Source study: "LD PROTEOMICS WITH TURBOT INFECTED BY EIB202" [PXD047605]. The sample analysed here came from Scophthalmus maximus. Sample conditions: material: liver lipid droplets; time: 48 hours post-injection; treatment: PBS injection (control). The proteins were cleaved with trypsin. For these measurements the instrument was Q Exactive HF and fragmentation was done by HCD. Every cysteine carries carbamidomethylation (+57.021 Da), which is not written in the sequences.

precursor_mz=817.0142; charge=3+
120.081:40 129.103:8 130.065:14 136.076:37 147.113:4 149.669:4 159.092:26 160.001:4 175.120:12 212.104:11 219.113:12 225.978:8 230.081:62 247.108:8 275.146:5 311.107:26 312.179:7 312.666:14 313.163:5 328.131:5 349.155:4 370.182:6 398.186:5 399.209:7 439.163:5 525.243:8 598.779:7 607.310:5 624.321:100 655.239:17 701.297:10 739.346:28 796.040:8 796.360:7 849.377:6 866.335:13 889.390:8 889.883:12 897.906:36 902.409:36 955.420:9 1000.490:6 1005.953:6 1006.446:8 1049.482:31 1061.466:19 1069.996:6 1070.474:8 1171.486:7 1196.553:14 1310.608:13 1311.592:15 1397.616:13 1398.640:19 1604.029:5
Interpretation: YM(ox)QTDPNWSNFFYDPQSHR
Match probability: 99%
Elemental formula: C110H145N29O34S
Theoretical neutral mass: 2448.0229 Da
Share of listed intensity explained: 70%
Bond coverage: 16 of 18
Neutral mass: 2448.021 Da
Residues whose order the peaks leave open: Y1-M2, P15-Q16
Fragment ions: 175.12 = y1; 312.18 = y2; 399.21 = y3; 624.32 = y5; 312.67 = y5++; 739.35 = y6; 370.18 = y6++; 902.41 = y7; 1049.48 = y8; 525.24 = y8++; 1196.55 = y9; 598.78 = y9++; 1310.61 = y10; 1397.62 = y11; 849.38 = y13++; 897.91 = y14++; 955.42 = y15++; 1005.95 = y16++; 311.11 = b2; 439.16 = b3; 655.24 = b5; 866.34 = b7; 889.39 = y14-NH3++; 1061.47 = y17-NH3++; 247.11 = b2-CH4SO; 212.10 = int PN; 398.19 = int PNW; 120.08 = immonium F; 136.08 = immonium Y; 159.09 = immonium W; 1006.45 = y16++ iso1